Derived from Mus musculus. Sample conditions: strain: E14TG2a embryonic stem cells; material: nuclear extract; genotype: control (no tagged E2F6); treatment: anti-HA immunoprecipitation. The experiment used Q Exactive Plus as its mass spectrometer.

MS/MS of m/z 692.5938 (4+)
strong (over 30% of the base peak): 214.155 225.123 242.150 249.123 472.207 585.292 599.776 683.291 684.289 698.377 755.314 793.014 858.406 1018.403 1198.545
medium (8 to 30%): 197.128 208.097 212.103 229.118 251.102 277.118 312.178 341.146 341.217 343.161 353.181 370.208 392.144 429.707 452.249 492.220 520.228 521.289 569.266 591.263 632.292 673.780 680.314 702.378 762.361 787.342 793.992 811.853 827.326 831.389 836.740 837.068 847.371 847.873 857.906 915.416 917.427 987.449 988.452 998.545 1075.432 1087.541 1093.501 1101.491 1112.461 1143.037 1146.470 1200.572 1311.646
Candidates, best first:
  LQQLVENIDKATTDPNEC[Carbamidomethyl]LIC[Carbamidomethyl]HR, probability 0.99
Modified residues: carbamidomethylation on C18 and carbamidomethylation on C21 | Calculated monoisotopic mass: 2766.3429 Da | Share of listed intensity explained: 50% | Protein: Sal-like protein 4 (Sall4, Q8BX22) | Protein positions: 558-580 | Species: Mus musculus | Measured neutral mass: 2766.346 Da
Peak labels: 212.103: internal PN | 214.155: a2 | 225.123: b2-17 | 229.118: internal VE | 242.150: b2 | 312.178: y2 | 341.146: internal PNE | 341.217: internal QLV | 343.161: internal VEN | 353.181: b3-17 | 370.208: b3 | 429.707: y6^2+ | 472.207: y3 | 585.292: y4 | 591.263: y9-17^2+ | 599.776: y9^2+ | 698.377: y5 | 762.361: y19^3+ | 857.906: y14^2+ | 858.406: y6 | 915.416: y15^2+ | 987.449: y7 | 988.452: y7 isotope | 1093.501: y18^2+ | 1101.491: y8 | 1143.037: y19^2+ | 1198.545: y9